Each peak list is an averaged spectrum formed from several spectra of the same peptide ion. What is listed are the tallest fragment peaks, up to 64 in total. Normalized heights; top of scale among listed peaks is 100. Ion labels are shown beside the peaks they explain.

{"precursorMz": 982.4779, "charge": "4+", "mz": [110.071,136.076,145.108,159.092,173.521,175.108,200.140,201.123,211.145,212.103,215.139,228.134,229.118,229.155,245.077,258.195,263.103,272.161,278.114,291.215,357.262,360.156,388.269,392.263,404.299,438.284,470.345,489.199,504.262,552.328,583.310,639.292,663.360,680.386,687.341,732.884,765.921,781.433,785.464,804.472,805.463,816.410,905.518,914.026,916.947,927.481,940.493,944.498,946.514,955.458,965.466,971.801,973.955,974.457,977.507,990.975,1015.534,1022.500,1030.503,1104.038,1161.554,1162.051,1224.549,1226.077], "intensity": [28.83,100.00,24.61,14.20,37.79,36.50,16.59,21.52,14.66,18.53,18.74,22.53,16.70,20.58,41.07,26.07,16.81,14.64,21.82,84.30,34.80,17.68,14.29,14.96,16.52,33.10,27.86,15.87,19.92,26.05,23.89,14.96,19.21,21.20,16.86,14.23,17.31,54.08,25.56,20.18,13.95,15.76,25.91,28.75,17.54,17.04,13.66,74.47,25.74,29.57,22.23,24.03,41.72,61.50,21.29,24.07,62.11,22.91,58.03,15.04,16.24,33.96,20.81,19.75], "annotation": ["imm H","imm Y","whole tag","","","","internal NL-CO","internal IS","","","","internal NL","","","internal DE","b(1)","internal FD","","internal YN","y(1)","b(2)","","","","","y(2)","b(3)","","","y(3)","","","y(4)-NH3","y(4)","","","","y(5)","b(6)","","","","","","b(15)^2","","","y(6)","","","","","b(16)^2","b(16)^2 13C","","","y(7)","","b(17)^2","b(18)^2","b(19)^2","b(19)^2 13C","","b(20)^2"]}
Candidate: (itraq4)-IVISNNVNSYMHNSDNLFDEAYNLAYTQNFK(itraq4)
Posterior probability: 0.99
Competing matches: none in contention
PTMs: an iTRAQ 4-plex tag on the N-terminus and an iTRAQ 4-plex tag on K31 | Chemical formula: C169[13C]6H260N44[15N]2O55S | Calculated monoisotopic mass: 3925.8825 Da | Intensity explained: 60% | Residues the ladder does not order: S4-N6, V7-D15, A21-L24

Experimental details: The sample is from Plasmodium falciparum. The technique used to fragment the peptides was HCD.